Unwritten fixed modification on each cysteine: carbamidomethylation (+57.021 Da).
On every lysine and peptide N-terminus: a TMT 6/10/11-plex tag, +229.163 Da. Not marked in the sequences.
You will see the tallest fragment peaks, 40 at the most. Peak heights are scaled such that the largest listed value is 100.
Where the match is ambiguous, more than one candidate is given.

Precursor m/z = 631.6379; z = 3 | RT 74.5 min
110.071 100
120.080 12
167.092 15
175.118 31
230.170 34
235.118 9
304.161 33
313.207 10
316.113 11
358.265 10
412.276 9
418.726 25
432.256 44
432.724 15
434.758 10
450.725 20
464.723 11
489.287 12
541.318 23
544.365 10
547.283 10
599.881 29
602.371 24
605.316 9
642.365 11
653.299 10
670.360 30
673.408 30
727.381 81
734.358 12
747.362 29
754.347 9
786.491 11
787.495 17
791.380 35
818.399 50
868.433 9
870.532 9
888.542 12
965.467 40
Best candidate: M[Oxidation]VEEGHFAAEDVASR
How sure: very high, 99%
Lower-ranked matches: -
Mods: oxidation on M1
Molecular formula: C77[13C]4H126N21[15N]O28S
Calculated monoisotopic mass: 1891.8937 Da
Explained intensity: 63%
Bond coverage: 9 of 14
Residues the ladder does not order: M1-E3, A9-E10, V12-S14
Peak assignments: 175.118 y1 +R, 432.256 y4 +VAS, 547.283 y5 +D, 747.362 y7 +AE, 818.399 y8 +A, 965.467 y9 +F, 605.316 b3 +M[Oxidation]VE, 734.358 b4 +E, 791.380 b5 +G, 464.723 b6 2+ +H, 412.276 b2-CH4SO, 541.318 b3-CH4SO, 670.360 b4-CH4SO, 727.381 b5-CH4SO, 316.113 int EEG, 110.071 immonium H, 120.080 immonium F, 230.170 intact tag
Likely co-fragmented peptide: GTTLALTHITPHDER (3+, m/z 631.01): 304.161 y2, 489.287 b3, 602.371 b4, 653.299 y5, 673.408 b5, 754.347 y6, 786.491 b6

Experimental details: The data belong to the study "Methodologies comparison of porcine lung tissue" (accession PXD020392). Sample source (organism): Sus scrofa domesticus. Conditions of this sample: material: lung tissue; tmt mix: control and hydrogen sulfide inhalation lung samples; fraction: fraction 4. Proteins were digested with trypsin. The spectra come from Orbitrap Fusion Lumos, and fragmentation was by HCD.